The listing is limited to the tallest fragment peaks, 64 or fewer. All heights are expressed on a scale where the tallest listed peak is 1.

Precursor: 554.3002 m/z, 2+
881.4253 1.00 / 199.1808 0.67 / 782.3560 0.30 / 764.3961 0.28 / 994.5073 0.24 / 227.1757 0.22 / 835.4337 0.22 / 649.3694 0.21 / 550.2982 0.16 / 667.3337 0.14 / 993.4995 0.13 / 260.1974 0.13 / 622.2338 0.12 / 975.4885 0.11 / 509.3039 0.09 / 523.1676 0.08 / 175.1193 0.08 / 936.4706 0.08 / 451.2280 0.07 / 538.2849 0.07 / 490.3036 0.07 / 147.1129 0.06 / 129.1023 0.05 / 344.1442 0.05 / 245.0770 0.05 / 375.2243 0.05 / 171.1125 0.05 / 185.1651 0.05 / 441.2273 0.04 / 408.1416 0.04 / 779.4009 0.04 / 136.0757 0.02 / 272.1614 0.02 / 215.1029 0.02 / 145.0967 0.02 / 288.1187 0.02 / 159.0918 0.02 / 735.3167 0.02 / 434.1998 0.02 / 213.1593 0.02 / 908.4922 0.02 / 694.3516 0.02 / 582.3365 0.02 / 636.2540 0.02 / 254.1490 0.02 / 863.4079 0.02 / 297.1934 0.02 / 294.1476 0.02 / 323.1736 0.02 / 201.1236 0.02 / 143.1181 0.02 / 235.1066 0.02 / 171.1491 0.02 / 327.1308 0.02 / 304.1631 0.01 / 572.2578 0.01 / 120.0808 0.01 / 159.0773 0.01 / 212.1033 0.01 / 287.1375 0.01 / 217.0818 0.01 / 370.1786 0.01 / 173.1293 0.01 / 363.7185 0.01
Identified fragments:
147.1129,y1 +K
260.1974,y2 +I
375.2243,y3 +D
538.2849,y4 +Y
667.3337,y5 +E
782.3560,y6 +D
881.4253,y7 +V
994.5073,y8 +I
227.1757,b2 +LI
129.1023,y1-H2O
863.4079,y7-H2O
199.1808,a2
185.1651,int(IV-CO)
213.1593,int(IV)
215.1029,int(VD)
217.0818,int(DE-CO)
245.0770,int(DE)
344.1442,int(VDE)
408.1416,int(DEY)
523.1676,int(DEYD)
136.0757,Y immonium
Proposed peptide: LIVDEYDIK
Probability correct: 0.99
Precursor error: -0.1 ppm
Backbone bonds with an ion: 8 of 8
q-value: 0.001
Protein: RNA helicase (LOC113504108, A0A7E5WMR1)
Location: 1561-1569
Organism: Trichoplusia ni
Precursor neutral mass: 1106.586 Da

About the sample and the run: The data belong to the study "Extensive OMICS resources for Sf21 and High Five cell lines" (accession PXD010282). The study's record names Spodoptera frugiperda and Trichoplusia ni. Conditions of this sample: strain: High Five; material: cells; extract: tryptic peptides, high pH reversed-phase prefractionated; method: MaxQuant Andromeda peak list, HCD FTMS. The protease used was trypsin. Note that fragments of known charge are reported as if singly charged.